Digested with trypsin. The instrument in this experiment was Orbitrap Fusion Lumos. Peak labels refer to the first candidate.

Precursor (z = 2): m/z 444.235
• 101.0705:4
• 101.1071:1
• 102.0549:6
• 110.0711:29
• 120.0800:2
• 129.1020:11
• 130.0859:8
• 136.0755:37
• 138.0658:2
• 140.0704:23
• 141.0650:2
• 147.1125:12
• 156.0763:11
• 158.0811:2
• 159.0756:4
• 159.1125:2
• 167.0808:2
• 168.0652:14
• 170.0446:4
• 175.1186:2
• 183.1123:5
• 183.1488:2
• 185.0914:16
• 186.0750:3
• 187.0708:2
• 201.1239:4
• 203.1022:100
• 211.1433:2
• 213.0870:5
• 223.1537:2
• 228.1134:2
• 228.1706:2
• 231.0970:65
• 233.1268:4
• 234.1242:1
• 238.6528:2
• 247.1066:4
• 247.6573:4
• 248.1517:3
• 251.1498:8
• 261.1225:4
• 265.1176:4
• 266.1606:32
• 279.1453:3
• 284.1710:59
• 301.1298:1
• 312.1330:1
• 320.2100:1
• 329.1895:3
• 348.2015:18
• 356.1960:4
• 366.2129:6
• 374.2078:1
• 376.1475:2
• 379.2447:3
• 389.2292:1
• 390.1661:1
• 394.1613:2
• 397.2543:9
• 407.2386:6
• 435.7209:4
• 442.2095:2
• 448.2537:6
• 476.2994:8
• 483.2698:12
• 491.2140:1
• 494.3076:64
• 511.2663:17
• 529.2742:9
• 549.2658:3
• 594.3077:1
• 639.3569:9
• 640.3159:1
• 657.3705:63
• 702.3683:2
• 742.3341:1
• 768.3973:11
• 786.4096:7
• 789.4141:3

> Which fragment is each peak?
y(1) +K = 147.1125; y(2) +H = 284.1710; y(3) +L = 397.2543; y(4) +P = 494.3076; y(4)++ = 247.6573; y(5) +Y = 657.3705; y(5)++ = 329.1895; y(6) +E = 786.4096; b(2) +TE = 231.0970; b(3) +Y = 394.1613; b(4) +P = 491.2140; y(1)-H2O = 129.1020; y(1)-NH3 = 130.0859; y(2)-H2O = 266.1606; y(3)-H2O = 379.2447; y(4)-H2O = 476.2994; y(6)-H2O = 768.3973; b(2)-H2O = 213.0870; b(3)-H2O = 376.1475; a(2) = 203.1022; precursor-NH3++ = 435.7209; internal-PL-CO = 183.1488; internal-PL = 211.1433; internal-LH-CO = 223.1537; internal-YP-CO = 233.1268; internal-LH = 251.1498; internal-YP = 261.1225; internal-PLH = 348.2015; internal-YPL = 374.2078; internal-EYP = 390.1661; internal-YPLH = 511.2663; K immonium = 101.1071; E immonium = 102.0549; H immonium = 110.0711; Y immonium = 136.0755

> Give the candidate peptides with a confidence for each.
1. TEYPLHK, 0.99

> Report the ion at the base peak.
The peak at m/z 203.1022 is assigned to a(2), which represents the first 2 residues (TE), charge 1+, minus CO.

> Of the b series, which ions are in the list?
b2, b3 and b4.